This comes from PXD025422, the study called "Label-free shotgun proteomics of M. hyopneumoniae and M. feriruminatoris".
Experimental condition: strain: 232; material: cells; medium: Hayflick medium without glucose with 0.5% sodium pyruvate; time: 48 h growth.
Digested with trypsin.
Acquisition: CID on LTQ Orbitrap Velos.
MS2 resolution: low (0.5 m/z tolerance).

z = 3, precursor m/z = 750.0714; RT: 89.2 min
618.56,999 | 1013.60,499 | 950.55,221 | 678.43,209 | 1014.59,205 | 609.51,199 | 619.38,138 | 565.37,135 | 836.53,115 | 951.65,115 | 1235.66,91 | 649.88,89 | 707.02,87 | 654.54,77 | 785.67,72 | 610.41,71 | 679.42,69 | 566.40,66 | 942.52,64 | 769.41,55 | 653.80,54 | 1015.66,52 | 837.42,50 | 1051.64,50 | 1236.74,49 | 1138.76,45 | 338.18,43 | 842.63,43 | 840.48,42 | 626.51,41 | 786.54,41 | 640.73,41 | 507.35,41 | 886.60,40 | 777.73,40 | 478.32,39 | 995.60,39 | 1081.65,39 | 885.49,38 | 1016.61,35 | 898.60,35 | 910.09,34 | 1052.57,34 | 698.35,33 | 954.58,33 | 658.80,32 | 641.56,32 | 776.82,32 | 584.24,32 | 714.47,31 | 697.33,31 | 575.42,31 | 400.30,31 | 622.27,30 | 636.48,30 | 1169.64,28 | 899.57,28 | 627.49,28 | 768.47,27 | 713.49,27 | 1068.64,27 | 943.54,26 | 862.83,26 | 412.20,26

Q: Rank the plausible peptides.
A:
  KIGILTSGGDAPGMNSAISFLAK 0.99

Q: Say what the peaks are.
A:
y4+	478.32
y5+	565.37
y5+ isotope	566.40
y12-H2O++ or b6-NH3+	609.51
y12++	618.56
b6+	626.51
b14++	649.88
y6+	678.43
y6+ isotope	679.42
b15++	707.02
b7+	713.49
y16++	768.47
y8+	836.53
y8+ isotope	837.42
b18++	842.63
b10+	942.52
b10+ isotope	943.54
y9+	950.55
y9+ isotope	951.65
b11+	1013.60
b11+ isotope	1014.59
y10+	1081.65
y11+	1138.76
y12+	1235.66
y12+ isotope	1236.74